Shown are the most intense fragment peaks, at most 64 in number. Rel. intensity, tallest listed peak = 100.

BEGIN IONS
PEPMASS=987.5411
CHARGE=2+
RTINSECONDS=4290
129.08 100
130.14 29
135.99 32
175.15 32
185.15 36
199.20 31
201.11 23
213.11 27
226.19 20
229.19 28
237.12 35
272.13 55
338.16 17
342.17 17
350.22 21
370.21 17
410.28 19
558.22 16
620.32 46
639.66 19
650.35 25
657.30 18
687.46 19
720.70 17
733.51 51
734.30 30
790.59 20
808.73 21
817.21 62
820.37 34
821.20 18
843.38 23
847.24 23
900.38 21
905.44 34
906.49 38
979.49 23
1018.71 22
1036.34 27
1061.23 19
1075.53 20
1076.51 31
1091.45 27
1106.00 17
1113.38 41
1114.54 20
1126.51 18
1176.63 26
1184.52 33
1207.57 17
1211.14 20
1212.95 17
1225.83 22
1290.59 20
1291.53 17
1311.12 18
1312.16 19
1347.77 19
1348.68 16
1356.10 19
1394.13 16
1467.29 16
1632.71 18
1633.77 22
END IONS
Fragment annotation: [(175.15, "y1"), (650.35, "y6"), (905.44, "y9"), (1018.71, "y10"), (1075.53, "y11"), (1176.63, "y12"), (1290.59, "y13"), (1347.77, "y14"), (1632.71, "y17"), (817.21, "y17 2+"), (213.11, "b2"), (342.17, "b3"), (229.19, "y2-NH3"), (370.21, "y4-H2O"), (185.15, "a2"), (135.99, "immonium Y"), (1291.53, "y13 M+1"), (1348.68, "y14 M+1"), (1633.77, "y17 M+1")]
Candidate: LVEPTSGNTGIALAYVAAAR, probability 99%
Calculated mass: 1973.0582 Da; Error: +4.8 ppm; Intensity explained: 29%; Cleavages seen: 10 of 19; Neutral mass: 1973.068 Da; Order not fixed by the main ion series: L1-V2, P4-S6, A12-A14, Y15-A19

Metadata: enzyme=trypsin. Data were collected with HCD fragmentation on Orbitrap Fusion. Fragments were measured at unit resolution, so match them within 0.5 m/z.